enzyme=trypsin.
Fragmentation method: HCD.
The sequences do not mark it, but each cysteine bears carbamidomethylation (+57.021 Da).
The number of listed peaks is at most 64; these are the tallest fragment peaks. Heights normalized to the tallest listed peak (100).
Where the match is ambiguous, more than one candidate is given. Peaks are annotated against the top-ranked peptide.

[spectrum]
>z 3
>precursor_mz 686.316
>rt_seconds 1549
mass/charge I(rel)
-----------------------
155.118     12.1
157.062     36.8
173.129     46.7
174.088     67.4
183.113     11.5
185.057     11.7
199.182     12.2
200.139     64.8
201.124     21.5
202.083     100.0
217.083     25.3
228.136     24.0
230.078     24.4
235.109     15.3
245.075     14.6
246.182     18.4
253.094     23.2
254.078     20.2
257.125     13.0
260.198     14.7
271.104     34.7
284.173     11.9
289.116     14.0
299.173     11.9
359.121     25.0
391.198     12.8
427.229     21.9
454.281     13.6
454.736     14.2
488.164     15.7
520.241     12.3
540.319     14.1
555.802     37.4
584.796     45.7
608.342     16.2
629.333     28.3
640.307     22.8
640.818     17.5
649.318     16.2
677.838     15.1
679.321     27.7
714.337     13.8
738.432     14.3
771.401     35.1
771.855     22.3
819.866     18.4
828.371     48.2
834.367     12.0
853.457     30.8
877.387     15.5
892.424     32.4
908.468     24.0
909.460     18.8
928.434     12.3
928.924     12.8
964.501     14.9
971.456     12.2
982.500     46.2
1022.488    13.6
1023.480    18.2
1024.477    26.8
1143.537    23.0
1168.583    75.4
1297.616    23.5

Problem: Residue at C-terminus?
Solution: The residue is lysine (K).

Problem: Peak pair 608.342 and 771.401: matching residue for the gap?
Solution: The residue mass of tyrosine (Y) is 163.063, which matches the gap of 163.059.

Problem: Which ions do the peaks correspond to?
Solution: y2 +VK at 246.182, y5 +TNF at 608.342, y6 +Y at 771.401, y7 +H at 908.468, y7++ at 454.736, y9 +PY at 1168.583, y9++ at 584.796, y10 +E at 1297.616, y10++ at 649.318, y13++ +NDE at 828.371, y15++ +SI at 928.434, b2 +NS at 202.083, b3 +S at 289.116, y10-H2O++ at 640.307, y13-NH3++ at 819.866, b2-NH3 at 185.057, b3-H2O at 271.104, a2 at 174.088, internal NDE at 359.121, internal NDEE at 488.164

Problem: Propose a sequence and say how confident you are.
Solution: NSSINDEEPYHYTNFVK (prob. 99%)